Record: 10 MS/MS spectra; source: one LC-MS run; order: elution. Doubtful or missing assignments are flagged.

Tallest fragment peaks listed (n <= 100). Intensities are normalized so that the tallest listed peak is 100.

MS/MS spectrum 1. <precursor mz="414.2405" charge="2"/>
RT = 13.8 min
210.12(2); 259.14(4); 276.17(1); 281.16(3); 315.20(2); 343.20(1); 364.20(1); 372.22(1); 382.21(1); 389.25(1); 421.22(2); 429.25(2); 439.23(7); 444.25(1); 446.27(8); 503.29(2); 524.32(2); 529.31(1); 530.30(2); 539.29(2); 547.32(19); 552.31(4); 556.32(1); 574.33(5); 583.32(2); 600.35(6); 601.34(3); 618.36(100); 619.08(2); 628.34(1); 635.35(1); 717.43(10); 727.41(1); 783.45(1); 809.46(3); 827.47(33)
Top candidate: no confident match

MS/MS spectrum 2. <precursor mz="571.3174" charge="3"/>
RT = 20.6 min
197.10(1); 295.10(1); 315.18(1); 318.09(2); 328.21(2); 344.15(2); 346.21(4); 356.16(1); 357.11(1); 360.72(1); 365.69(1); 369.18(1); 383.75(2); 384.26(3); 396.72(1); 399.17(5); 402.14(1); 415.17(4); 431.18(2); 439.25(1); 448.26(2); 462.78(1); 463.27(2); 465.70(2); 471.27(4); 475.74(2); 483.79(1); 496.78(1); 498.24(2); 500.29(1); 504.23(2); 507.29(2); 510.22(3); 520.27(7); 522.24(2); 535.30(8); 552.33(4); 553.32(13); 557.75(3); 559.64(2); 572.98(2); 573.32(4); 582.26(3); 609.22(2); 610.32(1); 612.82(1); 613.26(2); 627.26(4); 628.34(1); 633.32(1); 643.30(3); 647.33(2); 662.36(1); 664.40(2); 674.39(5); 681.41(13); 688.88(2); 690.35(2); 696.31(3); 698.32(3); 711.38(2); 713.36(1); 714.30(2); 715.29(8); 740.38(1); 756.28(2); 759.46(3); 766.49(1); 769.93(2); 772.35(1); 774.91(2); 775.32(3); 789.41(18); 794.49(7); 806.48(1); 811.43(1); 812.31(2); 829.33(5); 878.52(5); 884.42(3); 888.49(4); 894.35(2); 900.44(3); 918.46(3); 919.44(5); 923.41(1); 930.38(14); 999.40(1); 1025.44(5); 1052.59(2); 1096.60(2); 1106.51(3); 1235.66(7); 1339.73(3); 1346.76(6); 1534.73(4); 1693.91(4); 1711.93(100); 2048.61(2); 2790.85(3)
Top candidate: EGRPIKIEN[Deamidated]NTIAGAK, probable, 90%
Mods: deamidation on N9
Error: +2.3 ppm
What each peak is: 315.18 a3, 346.21 y4, 535.30 b5-H2O, 553.32 b5, 628.34 y12-NH3++, 674.39 y7, 681.41 b6, 774.91 b15-NH3++, 789.41 y8, 794.49 b7, 900.44 y9-H2O, 918.46 y9, 1235.66 b11-H2O, 1711.93 p

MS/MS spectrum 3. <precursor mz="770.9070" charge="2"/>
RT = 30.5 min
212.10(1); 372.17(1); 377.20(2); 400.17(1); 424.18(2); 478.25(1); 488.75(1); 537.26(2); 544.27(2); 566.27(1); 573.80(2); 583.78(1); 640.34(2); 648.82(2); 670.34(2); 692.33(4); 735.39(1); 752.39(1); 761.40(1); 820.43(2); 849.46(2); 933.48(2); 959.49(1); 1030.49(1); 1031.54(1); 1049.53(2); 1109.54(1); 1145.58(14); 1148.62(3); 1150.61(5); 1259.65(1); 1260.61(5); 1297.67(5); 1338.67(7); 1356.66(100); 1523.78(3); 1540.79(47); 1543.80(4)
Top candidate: AIPNPDLKWEETK, secure, 99%
Mods: none
Error: +4.0 ppm
Cleavage: one end was not made by the enzyme
What each peak is: 212.10 int(PN), 377.20 y3, 424.18 int(PNPD), 537.26 int(PNPDL), 573.80 b10-H2O++, 640.34 int(PDLKW), 670.34 y11-NH3++, 692.33 y5, 735.39 y12++, 820.43 y6, 1145.58 y9, 1259.65 y10, 1338.67 y11-H2O, 1356.66 y11, 1540.79 p

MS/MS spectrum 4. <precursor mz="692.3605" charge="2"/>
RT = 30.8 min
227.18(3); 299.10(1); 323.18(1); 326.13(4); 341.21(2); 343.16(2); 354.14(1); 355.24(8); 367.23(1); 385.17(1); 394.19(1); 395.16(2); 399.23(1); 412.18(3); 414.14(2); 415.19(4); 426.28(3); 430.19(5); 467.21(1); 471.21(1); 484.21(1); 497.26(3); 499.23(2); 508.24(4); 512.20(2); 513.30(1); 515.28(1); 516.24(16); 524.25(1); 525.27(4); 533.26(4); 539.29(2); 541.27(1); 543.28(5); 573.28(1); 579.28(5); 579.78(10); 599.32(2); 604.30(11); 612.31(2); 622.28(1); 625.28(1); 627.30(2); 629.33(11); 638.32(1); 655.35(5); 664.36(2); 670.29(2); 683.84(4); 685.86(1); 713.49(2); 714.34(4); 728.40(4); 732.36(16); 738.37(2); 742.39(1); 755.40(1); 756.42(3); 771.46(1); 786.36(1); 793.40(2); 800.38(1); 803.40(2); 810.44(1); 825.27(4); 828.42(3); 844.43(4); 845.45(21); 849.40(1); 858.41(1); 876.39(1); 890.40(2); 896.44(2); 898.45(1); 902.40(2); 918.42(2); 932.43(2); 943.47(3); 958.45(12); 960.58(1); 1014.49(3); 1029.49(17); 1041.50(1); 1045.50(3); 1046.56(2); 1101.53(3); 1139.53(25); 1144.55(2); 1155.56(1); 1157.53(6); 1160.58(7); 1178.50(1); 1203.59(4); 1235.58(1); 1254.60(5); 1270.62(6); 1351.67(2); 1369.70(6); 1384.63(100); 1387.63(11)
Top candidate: LLQADDVITN[Ammonia-loss]NGK, outside chance, 35% or LLQADDVITNN[Ammonia-loss]GK, outside chance, 35%
The site of the modification is ambiguous.
What each peak is for the leading candidate: 227.18 b2, 355.24 b3, 415.19 y4, 471.21 y9-NH3++, 516.24 y5, 579.28 y11++, 627.30 y12-NH3++, 629.33 y6, 638.32 b6-H2O, 728.40 y7, 738.37 b7-NH3, 755.40 b7, 958.45 y9, 1029.49 y10, 1139.53 y11-H2O, 1157.53 y11, 1270.62 y12

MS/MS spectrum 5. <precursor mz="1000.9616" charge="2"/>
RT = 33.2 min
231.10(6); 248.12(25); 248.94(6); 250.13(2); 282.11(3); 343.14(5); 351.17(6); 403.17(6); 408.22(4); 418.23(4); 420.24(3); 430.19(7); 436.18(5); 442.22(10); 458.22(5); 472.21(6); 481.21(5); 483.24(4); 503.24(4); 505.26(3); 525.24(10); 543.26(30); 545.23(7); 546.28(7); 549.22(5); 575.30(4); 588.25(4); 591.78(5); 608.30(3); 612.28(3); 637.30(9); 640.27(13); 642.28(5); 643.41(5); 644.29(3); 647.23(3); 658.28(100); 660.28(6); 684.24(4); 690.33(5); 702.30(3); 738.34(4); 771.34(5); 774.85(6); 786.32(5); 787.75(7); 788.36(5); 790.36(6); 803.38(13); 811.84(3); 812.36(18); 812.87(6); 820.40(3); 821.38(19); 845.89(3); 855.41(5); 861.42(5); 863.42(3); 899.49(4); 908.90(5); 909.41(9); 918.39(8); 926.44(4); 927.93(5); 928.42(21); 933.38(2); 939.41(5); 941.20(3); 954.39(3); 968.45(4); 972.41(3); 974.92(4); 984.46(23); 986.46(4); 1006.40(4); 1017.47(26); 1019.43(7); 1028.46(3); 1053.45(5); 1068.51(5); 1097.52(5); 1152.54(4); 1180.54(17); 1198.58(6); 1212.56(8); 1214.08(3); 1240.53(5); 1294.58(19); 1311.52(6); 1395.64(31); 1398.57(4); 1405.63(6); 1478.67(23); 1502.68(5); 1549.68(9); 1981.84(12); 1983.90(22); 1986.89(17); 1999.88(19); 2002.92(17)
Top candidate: TGAGNAADPYVYNTTSGITQ, secure, 99%
Mods: none
Error: -1.8 ppm
Cleavage: one end was not made by the enzyme
What each peak is: 231.10 y2-NH3, 248.12 y2, 418.23 y4, 472.21 b6, 505.26 y5, 525.24 b7-H2O, 543.26 b7, 637.30 int(PYVYN), 640.27 b8-H2O, 658.28 b8, 690.33 y7-NH3, 738.34 int(PYVYNT), 803.38 y8-H2O, 918.39 b10, 984.46 y9, 1017.47 b11, 1180.54 b12, 1294.58 b13, 1395.64 b14, 1478.67 b15-H2O

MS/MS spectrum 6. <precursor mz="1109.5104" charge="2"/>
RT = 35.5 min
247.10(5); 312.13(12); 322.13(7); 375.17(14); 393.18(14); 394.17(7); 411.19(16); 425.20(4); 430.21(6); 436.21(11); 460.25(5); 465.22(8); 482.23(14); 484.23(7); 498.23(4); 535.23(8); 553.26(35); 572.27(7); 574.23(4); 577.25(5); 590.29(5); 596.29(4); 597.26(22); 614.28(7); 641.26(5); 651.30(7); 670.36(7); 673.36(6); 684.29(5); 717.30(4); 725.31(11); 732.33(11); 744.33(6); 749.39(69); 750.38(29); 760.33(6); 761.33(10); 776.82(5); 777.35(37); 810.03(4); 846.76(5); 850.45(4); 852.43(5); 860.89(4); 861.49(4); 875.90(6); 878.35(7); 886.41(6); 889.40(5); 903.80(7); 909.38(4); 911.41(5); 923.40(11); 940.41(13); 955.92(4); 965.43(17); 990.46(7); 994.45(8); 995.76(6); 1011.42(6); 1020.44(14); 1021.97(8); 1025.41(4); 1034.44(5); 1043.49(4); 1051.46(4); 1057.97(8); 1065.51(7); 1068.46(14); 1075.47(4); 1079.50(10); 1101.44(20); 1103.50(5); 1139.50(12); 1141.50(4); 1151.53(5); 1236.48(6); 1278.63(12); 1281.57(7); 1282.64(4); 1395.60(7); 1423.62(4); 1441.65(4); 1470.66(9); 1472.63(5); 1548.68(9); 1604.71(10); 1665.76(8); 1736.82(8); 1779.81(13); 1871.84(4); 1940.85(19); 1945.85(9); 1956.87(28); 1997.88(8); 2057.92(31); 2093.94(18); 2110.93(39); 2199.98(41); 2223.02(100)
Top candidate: GNASVNAYYQADNTPVAGYTAA, secure, 99%
Mods: none
Error: +4.0 ppm
Cleavage: one end was not made by the enzyme
What each peak is: 312.13 b4-H2O, 393.18 int(AGYT), 411.19 b5-H2O, 425.20 y4, 482.23 y5, 553.26 y6, 597.26 b7-NH3, 614.28 b7, 749.39 y8, 760.33 b8-NH3, 777.35 b8, 850.45 y9, 923.40 b9-NH3, 940.41 b9, 1051.46 b10-NH3, 1068.46 b10, 1079.50 y11, 1139.50 b11, 1423.62 y14-H2O, 1441.65 y14, 1548.68 b15-H2O, 1604.71 y15, 1665.76 b16, 1871.84 y18-NH3, 1956.87 b19, 2057.92 b20, 2110.93 b21-H2O

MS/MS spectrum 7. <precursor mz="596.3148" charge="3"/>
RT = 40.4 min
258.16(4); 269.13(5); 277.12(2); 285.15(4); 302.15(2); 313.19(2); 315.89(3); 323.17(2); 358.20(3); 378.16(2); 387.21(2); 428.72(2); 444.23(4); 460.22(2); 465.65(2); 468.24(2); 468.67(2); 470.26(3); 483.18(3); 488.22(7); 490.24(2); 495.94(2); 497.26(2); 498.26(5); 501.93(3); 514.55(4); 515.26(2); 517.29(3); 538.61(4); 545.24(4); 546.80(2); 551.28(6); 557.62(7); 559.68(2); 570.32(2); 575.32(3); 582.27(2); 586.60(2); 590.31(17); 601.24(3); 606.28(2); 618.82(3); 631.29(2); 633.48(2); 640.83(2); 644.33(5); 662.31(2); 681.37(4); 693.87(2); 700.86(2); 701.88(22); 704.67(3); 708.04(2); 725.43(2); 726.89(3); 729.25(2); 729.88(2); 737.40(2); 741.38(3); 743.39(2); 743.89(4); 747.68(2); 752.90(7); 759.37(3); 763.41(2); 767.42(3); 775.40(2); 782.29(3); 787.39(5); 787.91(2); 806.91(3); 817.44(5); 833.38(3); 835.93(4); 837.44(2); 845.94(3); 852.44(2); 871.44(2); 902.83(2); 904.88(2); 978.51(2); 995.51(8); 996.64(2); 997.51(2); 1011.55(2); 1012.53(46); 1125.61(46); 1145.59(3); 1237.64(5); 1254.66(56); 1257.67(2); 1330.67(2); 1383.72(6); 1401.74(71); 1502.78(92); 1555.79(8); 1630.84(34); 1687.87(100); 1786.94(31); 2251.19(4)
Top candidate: VGGATFQ[Deamidated]IPMQIRPDR, secure, 99%
Mods: deamidation on Q7
Error: +1.7 ppm
What each peak is: 285.15 b4, 378.16 int(TFQ[Deamidated]), 498.26 y8-NH3++, 515.26 b6-H2O, 590.31 p-H2O+++, 618.82 y10-H2O++, 662.31 b7, 700.86 b13++, 743.39 y12-NH3++, 767.42 y6-NH3, 775.40 b8, 806.91 b15++, 835.93 y15-NH3++, 995.51 y8-NH3, 1012.53 y8, 1125.61 y9, 1237.64 y10-NH3, 1254.66 y10, 1383.72 b13-NH3, 1401.74 y11, 1502.78 y12, 1555.79 y13-H2O, 1630.84 y14, 1687.87 y15

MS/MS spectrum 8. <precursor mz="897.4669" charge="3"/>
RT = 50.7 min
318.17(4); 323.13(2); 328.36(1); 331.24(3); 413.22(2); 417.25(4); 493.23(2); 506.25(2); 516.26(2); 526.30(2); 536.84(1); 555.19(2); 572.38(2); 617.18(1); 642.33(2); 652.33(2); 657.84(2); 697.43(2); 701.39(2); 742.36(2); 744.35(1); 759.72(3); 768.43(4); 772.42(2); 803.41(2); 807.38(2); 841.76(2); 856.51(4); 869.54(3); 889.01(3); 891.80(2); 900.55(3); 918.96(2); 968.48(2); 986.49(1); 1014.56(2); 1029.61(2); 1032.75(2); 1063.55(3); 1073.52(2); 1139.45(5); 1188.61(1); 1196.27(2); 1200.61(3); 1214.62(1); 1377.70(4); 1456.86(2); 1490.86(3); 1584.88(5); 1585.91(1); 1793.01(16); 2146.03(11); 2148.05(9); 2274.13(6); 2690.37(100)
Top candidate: LGFVKPNVTEYEVEAELAHEFIR, probable, 90%
Mods: none
Error: +1.4 ppm
Cleavage: one end was not made by the enzyme
What each peak is: 417.25 b4, 701.39 y5, 772.42 y6, 803.41 b14++, 891.80 p-NH3+++, 986.49 b18-H2O++, 1073.52 y18++, 1214.62 y10, 1377.70 b12, 2146.03 y18, 2274.13 y19, 2690.37 p

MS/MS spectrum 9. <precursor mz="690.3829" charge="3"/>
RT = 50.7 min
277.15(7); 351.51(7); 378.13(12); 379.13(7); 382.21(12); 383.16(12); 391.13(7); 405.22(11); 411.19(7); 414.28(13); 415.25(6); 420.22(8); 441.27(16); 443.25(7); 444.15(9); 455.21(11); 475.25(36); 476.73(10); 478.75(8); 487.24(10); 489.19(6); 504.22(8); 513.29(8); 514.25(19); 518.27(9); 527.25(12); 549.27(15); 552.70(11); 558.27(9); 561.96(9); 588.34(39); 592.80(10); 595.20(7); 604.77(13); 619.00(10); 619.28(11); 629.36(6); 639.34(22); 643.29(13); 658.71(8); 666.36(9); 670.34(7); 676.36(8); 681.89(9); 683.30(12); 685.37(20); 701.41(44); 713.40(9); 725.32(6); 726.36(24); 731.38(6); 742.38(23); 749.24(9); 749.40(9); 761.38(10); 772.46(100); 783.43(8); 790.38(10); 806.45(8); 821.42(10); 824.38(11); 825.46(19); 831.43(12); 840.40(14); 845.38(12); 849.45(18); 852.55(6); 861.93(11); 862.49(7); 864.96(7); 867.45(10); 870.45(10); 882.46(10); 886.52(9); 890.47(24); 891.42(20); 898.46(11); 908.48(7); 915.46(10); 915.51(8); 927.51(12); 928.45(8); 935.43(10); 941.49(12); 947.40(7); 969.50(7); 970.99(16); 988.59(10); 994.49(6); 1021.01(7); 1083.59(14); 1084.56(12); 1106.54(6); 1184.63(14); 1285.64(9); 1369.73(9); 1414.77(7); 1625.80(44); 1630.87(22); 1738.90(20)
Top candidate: VIVEPTSVEETIAILNN[Deamidated]VK, outside chance, 30% or VIVEPTSVEETIAILN[Deamidated]NVK, outside chance, 30%
The site of the modification is ambiguous.
What each peak is for the leading candidate: 441.27 b4, 475.25 y4, 514.25 int(PTSVE), 588.34 y5, 643.29 int(PTSVEE), 701.41 y6, 772.46 y7, 825.46 b8, 870.45 y16-H2O++, 1184.63 b11

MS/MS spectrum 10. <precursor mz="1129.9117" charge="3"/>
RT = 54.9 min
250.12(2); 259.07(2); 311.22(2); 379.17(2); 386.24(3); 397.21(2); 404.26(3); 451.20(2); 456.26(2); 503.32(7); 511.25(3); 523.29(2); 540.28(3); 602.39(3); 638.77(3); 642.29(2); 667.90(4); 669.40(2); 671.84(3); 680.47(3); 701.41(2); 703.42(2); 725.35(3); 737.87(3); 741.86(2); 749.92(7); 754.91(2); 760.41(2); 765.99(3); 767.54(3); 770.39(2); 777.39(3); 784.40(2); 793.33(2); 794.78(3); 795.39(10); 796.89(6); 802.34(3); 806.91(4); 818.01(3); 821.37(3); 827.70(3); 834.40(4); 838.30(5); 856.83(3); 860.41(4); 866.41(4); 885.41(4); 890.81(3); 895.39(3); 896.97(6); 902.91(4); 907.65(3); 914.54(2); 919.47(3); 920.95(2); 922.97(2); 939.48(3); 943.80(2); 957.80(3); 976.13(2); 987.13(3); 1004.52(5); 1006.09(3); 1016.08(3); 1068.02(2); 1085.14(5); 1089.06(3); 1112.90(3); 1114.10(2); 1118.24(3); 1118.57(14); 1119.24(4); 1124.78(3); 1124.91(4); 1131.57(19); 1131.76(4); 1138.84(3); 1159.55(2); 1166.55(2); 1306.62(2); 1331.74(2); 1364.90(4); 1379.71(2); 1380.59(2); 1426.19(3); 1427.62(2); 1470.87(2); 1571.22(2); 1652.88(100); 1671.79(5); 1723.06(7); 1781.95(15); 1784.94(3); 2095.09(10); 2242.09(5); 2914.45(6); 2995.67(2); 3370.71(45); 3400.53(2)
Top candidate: VGIWQEGDPYM[Oxidation]SILEPGPTGINQQGTVVGSIK at M+1, probable, 85%
Mods: oxidation on M11
What each peak is: 386.24 y4-H2O, 397.21 int(LEPG), 404.26 y4, 456.26 b4, 503.32 y5, 602.39 y6, 703.42 y7, 749.92 y15++, 770.39 b7, 885.41 b8, 1652.88 y17, 1781.95 y18, 2914.45 y28-NH3

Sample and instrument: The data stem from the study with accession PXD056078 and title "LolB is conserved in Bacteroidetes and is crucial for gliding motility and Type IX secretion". The analysed material came from Flavobacterium johnsoniae. The protease here was trypsin. The mass spectrometer used for acquisition was timsTOF Pro.